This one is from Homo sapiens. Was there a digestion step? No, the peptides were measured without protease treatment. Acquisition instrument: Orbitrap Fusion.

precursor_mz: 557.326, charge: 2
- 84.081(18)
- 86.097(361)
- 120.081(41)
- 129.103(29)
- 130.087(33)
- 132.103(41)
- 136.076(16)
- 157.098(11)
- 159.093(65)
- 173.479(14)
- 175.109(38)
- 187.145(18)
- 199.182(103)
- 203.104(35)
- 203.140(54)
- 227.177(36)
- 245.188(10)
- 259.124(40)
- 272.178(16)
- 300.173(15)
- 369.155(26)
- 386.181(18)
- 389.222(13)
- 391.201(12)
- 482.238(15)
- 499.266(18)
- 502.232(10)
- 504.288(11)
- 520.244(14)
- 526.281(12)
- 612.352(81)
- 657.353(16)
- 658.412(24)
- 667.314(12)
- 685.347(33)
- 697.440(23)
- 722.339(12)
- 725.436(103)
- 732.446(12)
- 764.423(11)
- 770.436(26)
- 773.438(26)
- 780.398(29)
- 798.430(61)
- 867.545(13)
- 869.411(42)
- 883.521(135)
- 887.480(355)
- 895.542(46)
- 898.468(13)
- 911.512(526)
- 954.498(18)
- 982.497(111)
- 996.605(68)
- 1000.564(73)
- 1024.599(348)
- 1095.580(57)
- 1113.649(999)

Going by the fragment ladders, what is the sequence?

Precursor (2+) at m/z 557.326: neutral mass 1112.637 Da.

y ions read from the C-terminal end; the starting point is water plus a proton (19.018):
y2 203.140: +184.122 = maybe A + L/I; order not shown
y3 389.222: +186.082 = W
y5 658.412: +269.190 = maybe L/I + R; order not shown
y6 773.438: +115.026 = D
y7 887.480: +114.042 = N
y8 1000.564: +113.084 = L/I
Last y -> MH+ (whole peptide): 113.08 = L/I

Starting from a proton (1.007), the b series reads from the N-terminus:
b2 227.177: +226.170 = tentatively L/I + L/I
b ion 612.352: +385.175 = an unread stretch
b ion 725.436: +113.084 = L/I
b ion 911.512: +186.076 = W
b ion 1024.599: +113.087 = L/I
Taking water and the last b ion from MH+ leaves 71.04 = A

The complement of y 658.412 lies 156.11 from b 612.352: R

The peptide assignment is LLNDRIWLA, for which the calculated mass is 1112.634 Da. The masses do not tell L from I, so that choice is not read from the ladders.

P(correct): 99%
Annotation:
ion	m/z
Imm-L/I	86.097
Imm-W	159.093
a2	199.182
y2	203.140
b2	227.177
IW-CO internal	272.178
IW internal	300.173
NDR internal	386.181
y3	389.222
LNDR internal	499.266
b8-NH3 2+	504.288
b5	612.352
y5	658.412
a6	697.440
b6	725.436
y6	773.438
a7	883.521
y7	887.480
b7	911.512
a8	996.605
y8	1000.564
b8	1024.599
p	1113.649
Further peaks fit a co-eluting peptide: TTFDKEFLL, charge 2, m/z 557.30; its peaks: y1 132.103, b2 203.104, y2 245.188, b6 722.339, y6 764.423, b7 869.411, b8 982.497